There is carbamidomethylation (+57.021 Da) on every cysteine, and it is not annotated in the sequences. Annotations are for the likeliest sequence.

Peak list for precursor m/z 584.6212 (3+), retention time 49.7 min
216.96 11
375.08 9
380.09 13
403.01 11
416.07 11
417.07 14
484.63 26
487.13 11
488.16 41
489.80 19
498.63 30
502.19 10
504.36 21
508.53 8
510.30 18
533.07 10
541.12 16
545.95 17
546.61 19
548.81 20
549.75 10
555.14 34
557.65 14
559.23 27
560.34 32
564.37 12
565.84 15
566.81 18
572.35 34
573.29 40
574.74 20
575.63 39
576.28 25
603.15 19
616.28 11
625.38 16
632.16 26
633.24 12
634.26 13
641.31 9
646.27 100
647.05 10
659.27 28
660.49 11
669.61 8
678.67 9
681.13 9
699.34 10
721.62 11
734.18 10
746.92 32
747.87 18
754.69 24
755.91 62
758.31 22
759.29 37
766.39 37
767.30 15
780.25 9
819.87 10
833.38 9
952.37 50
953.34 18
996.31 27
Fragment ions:
375.08,y3 +NNK
488.16,y4 +I
603.15,y5 +D
560.34,y10^2
734.18,b7
575.63,b11^2
616.28,b6-17
502.19,b5-18 or b10-18^2
Peptide call: SGN(deam)PYITLSSQDINNK
Probability correct: 0.50
Observed mass: 1750.842 Da

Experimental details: For digestion, trypsin was used. Dissociation method: CID. Fragments were measured at unit resolution, so match them within 0.5 m/z.